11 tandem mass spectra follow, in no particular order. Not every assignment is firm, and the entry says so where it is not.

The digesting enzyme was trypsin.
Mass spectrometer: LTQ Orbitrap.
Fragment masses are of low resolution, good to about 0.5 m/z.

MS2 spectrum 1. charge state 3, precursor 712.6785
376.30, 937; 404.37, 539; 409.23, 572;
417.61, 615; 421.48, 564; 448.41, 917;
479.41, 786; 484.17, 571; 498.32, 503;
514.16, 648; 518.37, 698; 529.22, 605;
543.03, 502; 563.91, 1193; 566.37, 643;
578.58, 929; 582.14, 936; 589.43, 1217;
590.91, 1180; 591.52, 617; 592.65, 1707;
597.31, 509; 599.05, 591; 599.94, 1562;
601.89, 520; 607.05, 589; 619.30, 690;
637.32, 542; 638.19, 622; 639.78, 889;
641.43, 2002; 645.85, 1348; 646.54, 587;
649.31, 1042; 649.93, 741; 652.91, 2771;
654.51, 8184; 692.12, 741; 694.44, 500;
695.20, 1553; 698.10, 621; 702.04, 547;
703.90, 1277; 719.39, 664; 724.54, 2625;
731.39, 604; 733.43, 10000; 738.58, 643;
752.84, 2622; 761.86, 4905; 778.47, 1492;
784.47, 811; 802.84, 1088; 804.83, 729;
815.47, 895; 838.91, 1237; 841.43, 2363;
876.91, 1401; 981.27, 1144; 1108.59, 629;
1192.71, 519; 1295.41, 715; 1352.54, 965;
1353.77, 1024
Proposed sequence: GGS[Phospho]PGATVAGFAGGGAGLGPLSAAR
P(correct): 80%
Competing matches: GGSPGAT[Phospho]VAGFAGGGAGLGPLSAAR - 10%
Same sequence; the site is what is uncertain.
Annotation, taking the likeliest candidate: 404.37 y4 | 409.23 b6-H3PO4 | 421.48 y9(2+) | 518.37 b12-H2O(2+) | 563.91 b15-H3PO4(2+) | 597.31 y6-NH3 | 724.54 b18-H2O(2+) | 733.43 b18(2+) | 752.84 b19-H2O(2+) | 761.86 b19(2+) | 778.47 b9 | 784.47 y8 | 815.47 y19(2+) | 841.43 y9 | 981.27 b24(2+) | 1295.41 b16 | 1352.54 b17

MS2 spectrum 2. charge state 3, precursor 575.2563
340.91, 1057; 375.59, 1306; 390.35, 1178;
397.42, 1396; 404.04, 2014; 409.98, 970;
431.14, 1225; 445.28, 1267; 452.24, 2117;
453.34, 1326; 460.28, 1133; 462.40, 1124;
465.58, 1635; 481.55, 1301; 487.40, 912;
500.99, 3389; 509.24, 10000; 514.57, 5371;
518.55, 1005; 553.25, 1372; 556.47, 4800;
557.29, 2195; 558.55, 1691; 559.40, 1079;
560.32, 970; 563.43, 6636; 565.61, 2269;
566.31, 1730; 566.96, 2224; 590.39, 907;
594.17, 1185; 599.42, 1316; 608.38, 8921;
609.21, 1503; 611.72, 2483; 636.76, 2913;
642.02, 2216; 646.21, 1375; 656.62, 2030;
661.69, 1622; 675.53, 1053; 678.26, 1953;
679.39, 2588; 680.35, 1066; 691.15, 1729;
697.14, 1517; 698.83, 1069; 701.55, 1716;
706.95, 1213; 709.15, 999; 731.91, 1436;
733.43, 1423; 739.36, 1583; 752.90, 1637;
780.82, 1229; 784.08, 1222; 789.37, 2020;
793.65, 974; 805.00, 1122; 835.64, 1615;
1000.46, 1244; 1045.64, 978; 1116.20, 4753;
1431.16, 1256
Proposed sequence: IDGTDQS[Phospho]FTAVGSAFK
P(correct): 55%
Competing matches: IDGT[Phospho]DQSFTAVGSAFK - 30%
Same sequence; the site is what is uncertain.
Annotation, taking the likeliest candidate: 452.24 y4 | 509.24 y5 | 599.42 b11-H2O(2+) | 608.38 y6 | 609.21 y6+i | 611.72 y11(2+) | 636.76 b12(2+) | 679.39 y7 | 706.95 b14-H2O(2+) | 789.37 b15(2+)

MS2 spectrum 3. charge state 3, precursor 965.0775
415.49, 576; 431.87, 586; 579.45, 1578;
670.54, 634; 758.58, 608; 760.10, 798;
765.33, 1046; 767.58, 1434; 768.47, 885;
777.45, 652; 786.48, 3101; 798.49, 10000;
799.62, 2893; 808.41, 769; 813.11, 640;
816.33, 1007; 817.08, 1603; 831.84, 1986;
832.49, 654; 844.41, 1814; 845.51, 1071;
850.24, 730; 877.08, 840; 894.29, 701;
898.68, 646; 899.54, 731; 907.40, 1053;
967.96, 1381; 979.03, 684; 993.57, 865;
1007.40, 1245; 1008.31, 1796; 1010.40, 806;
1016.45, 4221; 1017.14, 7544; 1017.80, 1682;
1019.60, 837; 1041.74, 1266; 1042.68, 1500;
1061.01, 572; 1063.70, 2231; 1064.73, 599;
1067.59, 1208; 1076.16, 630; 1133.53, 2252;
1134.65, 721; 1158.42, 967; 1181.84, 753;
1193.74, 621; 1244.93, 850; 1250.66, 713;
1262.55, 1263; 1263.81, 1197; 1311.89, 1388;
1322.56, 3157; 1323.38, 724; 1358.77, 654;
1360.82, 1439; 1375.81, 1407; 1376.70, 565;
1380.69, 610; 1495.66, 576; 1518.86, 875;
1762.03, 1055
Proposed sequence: RGES[Phospho]EEPEAEQPVLEGDVPADEM[Oxidation]QR
P(correct): 90%
Explained intensity: 38%
Annotation: 431.87 y7(2+) | 579.45 y4 | 760.10 b13(2+) | 765.33 y6 | 767.58 b14-H3PO4(2+) | 777.45 y14-H2O(2+) | 786.48 y14(2+) | 816.33 b14(2+) | 831.84 b15-H3PO4(2+) | 844.41 y7-H2O | 845.51 y7-H2O+i | 1007.40 b18-H2O(2+) | 1016.45 b18(2+) | 1063.70 y19(2+) | 1133.53 y10 | 1134.65 y10+i | 1158.42 b21(2+) | 1262.55 y11 | 1322.56 b11 | 1323.38 b11+i | 1375.81 y12 | 1376.70 y12+i

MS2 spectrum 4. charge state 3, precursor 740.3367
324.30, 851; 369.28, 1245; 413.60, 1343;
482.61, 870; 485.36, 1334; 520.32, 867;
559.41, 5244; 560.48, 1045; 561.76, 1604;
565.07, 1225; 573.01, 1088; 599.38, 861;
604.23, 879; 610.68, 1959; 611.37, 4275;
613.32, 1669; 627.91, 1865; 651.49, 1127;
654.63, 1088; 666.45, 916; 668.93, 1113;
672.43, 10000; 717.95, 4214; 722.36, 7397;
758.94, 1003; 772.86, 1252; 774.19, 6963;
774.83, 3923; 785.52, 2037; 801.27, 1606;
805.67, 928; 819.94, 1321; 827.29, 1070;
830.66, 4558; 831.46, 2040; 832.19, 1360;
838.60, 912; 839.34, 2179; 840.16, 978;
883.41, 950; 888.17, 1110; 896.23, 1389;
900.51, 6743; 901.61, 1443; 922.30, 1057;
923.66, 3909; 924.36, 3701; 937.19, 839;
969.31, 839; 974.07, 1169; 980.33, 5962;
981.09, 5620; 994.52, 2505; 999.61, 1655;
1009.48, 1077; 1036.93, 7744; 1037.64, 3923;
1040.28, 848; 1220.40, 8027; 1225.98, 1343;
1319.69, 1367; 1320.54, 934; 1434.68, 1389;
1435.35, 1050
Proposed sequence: VNS[Phospho]LAM[Oxidation]S[Phospho]DPEVDLLDALLK
P(correct): 90%
Explained intensity: 52%
Annotation: 559.41 y5 | 560.48 y5+i | 561.76 b10-H3PO4(2+) | 565.07 y10(2+) | 610.68 b10(2+) | 613.32 y11(2+) | 668.93 b12-H3PO4(2+) | 672.43 y6 | 717.95 b12(2+) | 774.19 b13(2+) | 785.52 y7 | 830.66 b14(2+) | 839.34 b15-H3PO4(2+) | 900.51 y8 | 901.61 y8+i | 923.66 b16(2+) | 980.33 b17(2+) | 999.61 y9 | 1036.93 b18(2+) | 1220.40 b10

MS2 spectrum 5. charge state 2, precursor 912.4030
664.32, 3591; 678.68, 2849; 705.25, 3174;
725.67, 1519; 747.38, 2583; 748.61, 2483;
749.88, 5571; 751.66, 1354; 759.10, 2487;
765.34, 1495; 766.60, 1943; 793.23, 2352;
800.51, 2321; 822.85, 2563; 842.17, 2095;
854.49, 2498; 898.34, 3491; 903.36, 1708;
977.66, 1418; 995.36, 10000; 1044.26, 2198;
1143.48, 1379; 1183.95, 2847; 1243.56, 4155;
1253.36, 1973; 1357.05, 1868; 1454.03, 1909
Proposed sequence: AAGGGGPITM[Oxidation]PSGGGS[Phospho]PTQK
P(correct): 70%
Competing matches: AAGGGGPITM[Oxidation]PS[Phospho]GGGSPTQK - 10%; AAGGGGPITM[Oxidation]PSGGGSPT[Phospho]QK - 10%
Same sequence; the site is what is uncertain.
Annotation, taking the likeliest candidate: 664.32 b9-H2O | 678.68 y14-H3PO4(2+) or y13(2+) | 793.23 y8-H2O | 800.51 y9-H3PO4 | 898.34 y9 | 903.36 prec-H2O(2+) | 995.36 y10 | 1243.56 y12

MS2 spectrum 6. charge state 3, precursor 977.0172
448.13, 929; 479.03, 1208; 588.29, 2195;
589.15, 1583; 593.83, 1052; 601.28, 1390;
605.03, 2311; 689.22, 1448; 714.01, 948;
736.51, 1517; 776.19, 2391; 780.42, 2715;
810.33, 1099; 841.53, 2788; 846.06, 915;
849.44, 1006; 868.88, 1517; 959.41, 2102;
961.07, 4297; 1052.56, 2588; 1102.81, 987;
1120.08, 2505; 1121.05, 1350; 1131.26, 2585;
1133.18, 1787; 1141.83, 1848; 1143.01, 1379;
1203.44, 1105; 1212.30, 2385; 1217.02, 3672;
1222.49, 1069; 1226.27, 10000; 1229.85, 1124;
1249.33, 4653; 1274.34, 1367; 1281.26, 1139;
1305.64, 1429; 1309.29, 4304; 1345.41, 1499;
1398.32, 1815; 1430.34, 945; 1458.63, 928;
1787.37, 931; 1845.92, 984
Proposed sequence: FDAM[Oxidation]LADGPQGSDDDEDLDS[Phospho]FLDDDD
P(correct): 40%
Competing matches: FDAM[Oxidation]LADGPQGS[Phospho]DDDEDLDSFLDDDD - 15%
Same sequence; the site is what is uncertain.
Annotation, taking the likeliest candidate: 479.03 y4 | 776.19 b15(2+) | 780.42 b7 | 1217.02 b22-H2O(2+) | 1226.27 b22(2+) | 1249.33 y10 | 1398.32 b25(2+)

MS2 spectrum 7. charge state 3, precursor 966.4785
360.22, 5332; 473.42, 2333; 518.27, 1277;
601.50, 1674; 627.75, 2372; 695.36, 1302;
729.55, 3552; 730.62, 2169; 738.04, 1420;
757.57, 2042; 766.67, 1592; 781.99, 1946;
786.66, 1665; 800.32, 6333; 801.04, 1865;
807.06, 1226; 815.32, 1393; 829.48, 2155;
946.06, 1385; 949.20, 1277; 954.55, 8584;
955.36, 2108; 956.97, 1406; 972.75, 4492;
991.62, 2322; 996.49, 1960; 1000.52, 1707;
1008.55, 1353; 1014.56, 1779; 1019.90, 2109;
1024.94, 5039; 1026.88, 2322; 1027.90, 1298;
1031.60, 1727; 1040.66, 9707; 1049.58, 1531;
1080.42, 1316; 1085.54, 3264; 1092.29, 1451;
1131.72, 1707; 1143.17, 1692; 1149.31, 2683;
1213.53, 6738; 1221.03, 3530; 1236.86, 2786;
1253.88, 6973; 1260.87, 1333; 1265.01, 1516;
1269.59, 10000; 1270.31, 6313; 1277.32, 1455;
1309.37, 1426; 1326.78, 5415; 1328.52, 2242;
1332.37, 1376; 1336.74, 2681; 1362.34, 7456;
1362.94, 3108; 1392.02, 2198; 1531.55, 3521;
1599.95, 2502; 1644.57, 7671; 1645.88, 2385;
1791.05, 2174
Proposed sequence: NSITTM[Oxidation]T[Phospho]PGYGLAGALPAATLAQQLNAR
P(correct): 35%
Competing matches: NS[Phospho]ITTM[Oxidation]TPGYGLAGALPAATLAQQLNAR - 20%; NSITT[Phospho]M[Oxidation]TPGYGLAGALPAATLAQQLNAR - 10%; NSITTM[Oxidation]TPGY[Phospho]GLAGALPAATLAQQLNAR - 10%
Same sequence; the site is what is uncertain.
Annotation, taking the likeliest candidate: 360.22 y3 | 473.42 y4 | 601.50 y5 | 729.55 y6 | 730.62 y6+i | 757.57 b15-H2O(2+) | 766.67 b15(2+) | 800.32 y7 | 996.49 y9-H2O | 1000.52 b21-H3PO4(2+) | 1014.56 y9 | 1026.88 y21(2+) | 1040.66 b21-H2O(2+) | 1049.58 b21(2+) | 1085.54 y10 | 1149.31 b23(2+) | 1213.53 b24(2+) | 1221.03 b25-H3PO4(2+) | 1253.88 y12 | 1260.87 b25-H2O(2+) | 1269.59 b25(2+) | 1326.78 b26(2+) | 1332.37 b12 | 1362.34 b27(2+) | 1392.02 y27(2+) | 1531.55 b15 | 1644.57 b16

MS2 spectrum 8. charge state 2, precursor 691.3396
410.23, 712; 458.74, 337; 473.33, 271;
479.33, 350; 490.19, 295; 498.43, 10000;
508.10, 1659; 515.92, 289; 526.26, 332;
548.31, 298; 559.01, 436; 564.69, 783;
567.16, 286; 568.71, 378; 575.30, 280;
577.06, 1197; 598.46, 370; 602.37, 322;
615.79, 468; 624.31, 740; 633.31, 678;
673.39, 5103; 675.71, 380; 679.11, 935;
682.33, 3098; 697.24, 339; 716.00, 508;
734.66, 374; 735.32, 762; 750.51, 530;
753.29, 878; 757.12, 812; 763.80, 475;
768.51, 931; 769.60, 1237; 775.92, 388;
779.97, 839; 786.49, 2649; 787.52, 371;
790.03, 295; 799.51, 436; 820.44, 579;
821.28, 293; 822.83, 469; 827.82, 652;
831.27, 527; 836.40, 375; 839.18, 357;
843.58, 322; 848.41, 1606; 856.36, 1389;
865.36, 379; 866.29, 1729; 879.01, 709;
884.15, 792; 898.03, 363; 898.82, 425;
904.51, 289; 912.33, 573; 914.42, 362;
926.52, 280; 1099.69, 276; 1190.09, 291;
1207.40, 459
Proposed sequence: EAS[Phospho]GTSSALPLLR
P(correct): 95%
Competing matches: EASGT[Phospho]SSALPLLR - 5%
Same sequence; the site is what is uncertain.
Explained intensity: 47%
Annotation, taking the likeliest candidate: 498.43 y4 | 508.10 b5-H2O | 673.39 b8-H3PO4 | 753.29 b8-H2O | 769.60 y7 | 786.49 b9-H3PO4 | 787.52 b9-H3PO4+i | 856.36 y8 | 866.29 b9-H2O | 884.15 b9 | 1207.40 b12

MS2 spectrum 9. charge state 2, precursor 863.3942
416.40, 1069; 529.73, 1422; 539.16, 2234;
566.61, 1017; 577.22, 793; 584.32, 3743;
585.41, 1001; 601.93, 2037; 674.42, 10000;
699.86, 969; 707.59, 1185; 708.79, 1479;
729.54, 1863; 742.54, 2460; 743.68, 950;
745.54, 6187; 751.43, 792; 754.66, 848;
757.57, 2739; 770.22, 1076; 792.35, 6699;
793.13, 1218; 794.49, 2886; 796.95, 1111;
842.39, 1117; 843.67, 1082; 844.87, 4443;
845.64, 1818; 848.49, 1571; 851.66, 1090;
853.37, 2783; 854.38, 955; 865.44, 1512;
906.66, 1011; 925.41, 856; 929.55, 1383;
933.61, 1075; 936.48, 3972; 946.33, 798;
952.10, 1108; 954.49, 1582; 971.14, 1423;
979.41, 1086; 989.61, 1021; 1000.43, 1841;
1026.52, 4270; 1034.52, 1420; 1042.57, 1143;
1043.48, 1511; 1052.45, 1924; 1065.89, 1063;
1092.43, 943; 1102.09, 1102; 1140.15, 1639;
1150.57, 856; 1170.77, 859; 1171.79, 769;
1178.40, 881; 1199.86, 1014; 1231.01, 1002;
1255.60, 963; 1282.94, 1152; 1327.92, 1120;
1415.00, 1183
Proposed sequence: TS[Phospho]LFGNPLAAPASEDR
P(correct): 55%
Competing matches: T[Phospho]SLFGNPLAAPASEDR - 35%
Same sequence; the site is what is uncertain.
Annotation, taking the likeliest candidate: 577.22 y5 | 674.42 y6 | 729.54 y14(2+) | 745.54 y7 | 929.55 y9 | 954.49 b10-H3PO4 | 1026.52 y10 | 1034.52 b10-H2O | 1052.45 b10

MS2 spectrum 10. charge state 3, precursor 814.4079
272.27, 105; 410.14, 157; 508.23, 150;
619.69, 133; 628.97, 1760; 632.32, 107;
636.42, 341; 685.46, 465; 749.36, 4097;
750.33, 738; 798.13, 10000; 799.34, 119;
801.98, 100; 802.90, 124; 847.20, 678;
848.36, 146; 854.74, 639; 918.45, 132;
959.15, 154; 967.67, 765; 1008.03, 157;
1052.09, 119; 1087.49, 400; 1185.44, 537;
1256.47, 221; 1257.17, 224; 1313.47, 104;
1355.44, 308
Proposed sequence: LLS[Phospho]NPELPQLPQLNGDFGPPSK
P(correct): 90%
Explained intensity: 87%
Annotation: 628.97 y12(2+) | 636.42 b6-H3PO4 | 685.46 y13(2+) | 749.36 y14(2+) or b7-H3PO4 | 798.13 y15(2+) | 847.20 b7 | 848.36 b7+i | 854.74 y16(2+) | 967.67 y18(2+) | 1087.49 b10-H3PO4 | 1185.44 b10 | 1256.47 y12

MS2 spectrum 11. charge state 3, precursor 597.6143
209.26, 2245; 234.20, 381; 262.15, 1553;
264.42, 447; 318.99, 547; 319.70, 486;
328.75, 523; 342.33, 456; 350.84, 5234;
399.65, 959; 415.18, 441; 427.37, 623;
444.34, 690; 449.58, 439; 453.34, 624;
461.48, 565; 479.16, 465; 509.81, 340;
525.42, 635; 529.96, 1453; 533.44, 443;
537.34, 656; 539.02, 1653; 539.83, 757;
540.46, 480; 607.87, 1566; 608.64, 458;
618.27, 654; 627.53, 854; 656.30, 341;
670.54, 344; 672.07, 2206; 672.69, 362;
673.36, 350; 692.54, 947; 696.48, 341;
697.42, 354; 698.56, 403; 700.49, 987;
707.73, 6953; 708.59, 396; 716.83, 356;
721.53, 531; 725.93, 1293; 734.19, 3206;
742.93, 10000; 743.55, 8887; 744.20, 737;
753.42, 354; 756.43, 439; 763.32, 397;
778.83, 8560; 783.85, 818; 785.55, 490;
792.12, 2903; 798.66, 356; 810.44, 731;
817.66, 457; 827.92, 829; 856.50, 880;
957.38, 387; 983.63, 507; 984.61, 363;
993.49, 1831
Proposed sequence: HAAAGAAGSLADTARQS[Phospho]R
P(correct): 90%
Competing matches: HAAAGAAGSLADT[Phospho]ARQSR - 5%
Same sequence; the site is what is uncertain.
Explained intensity: 57%
Annotation, taking the likeliest candidate: 209.26 b2 | 262.15 b3-H2O | 350.84 y6-H3PO4(2+) | 399.65 y6(2+) | 479.16 b6 | 539.02 b13-H2O(2+) | 607.87 y12-H3PO4(2+) | 672.07 y14-H3PO4(2+) | 692.54 y13(2+) | 697.42 y5 | 700.49 y6-H3PO4 | 707.73 y15-H3PO4(2+) | 742.93 y16-H3PO4(2+) | 756.43 y15(2+) | 778.83 y17-H3PO4(2+) | 792.12 y16(2+) | 993.49 b12